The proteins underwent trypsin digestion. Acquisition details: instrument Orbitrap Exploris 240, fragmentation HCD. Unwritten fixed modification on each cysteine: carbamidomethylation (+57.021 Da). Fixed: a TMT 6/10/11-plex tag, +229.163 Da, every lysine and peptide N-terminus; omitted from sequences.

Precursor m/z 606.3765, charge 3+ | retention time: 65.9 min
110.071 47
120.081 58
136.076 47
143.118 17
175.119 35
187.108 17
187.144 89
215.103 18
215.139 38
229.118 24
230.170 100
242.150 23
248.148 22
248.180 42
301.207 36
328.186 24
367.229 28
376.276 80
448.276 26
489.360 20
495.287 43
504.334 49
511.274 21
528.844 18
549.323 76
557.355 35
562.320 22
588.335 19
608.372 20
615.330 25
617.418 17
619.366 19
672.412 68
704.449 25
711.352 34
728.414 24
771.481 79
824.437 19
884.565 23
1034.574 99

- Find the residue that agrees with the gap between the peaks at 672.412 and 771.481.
  Delta = 99.069; match: valine (V) (residue mass 99.068).

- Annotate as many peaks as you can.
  [(376.276, "y1 +K"), (504.334, "y2 +Q"), (617.418, "y3 +L"), (704.449, "y4 +S"), (672.412, "b4"), (771.481, "b5 +V"), (884.565, "b6 +L"), (230.170, "cleaved tag")]

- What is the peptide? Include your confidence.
  LSIEVLQTSLQK
Estimated confidence: 0.99